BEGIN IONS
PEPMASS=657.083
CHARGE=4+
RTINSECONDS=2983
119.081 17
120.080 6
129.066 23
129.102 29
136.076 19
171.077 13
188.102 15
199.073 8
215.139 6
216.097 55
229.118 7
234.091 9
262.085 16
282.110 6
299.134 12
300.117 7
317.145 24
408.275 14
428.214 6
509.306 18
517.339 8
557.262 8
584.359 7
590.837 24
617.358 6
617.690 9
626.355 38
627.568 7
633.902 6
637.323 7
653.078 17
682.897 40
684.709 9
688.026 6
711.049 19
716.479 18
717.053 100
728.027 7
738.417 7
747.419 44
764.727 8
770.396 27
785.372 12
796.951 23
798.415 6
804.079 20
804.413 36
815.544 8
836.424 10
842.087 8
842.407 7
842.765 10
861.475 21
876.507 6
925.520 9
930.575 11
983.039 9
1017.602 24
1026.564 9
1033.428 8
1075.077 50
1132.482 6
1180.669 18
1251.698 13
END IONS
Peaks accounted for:
ion	m/z
y6	716.479
y7	815.544
y7(2+)	408.275
y8	930.575
y9	1017.602
y9(2+)	509.306
y10	1180.669
y10(2+)	590.837
y11	1251.698
y11(2+)	626.355
y12(2+)	682.897
y13(2+)	747.419
y14(2+)	796.951
y15(2+)	861.475
y16(2+)	925.520
y17(2+)	983.039
y18(3+)	684.709
y19(2+)	1075.077
y19(3+)	717.053
y20(3+)	770.396
y21(3+)	804.079
y22(3+)	842.087
b2	216.097
b3	317.145
b9	1033.428
b10	1132.482
y1-H2O	129.102
y13-H2O(2+)	738.417
b2-NH3	199.073
b3-H2O	299.134
b3-NH3	300.117
a2	188.102
internal LT	215.139
internal EV	229.118
internal TC(cam)-CO	234.091
internal TC(cam)	262.085
internal PSDK	428.214
Y immonium	136.076
y21(3+)+i	804.413
Interpretation: TNTC(cam)PSDKEVEIAYSDVAKRLTK (0.99)
Modifications: carbamidomethylation on C4 | Explained intensity: 77% | Protein: Chloride intracellular channel protein 4 (CLIC4, Q9Y696) | Species: Homo sapiens | Residues the ladder does not order: A18-K23

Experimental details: The biological material was derived from Homo sapiens. Acquired with HCD fragmentation.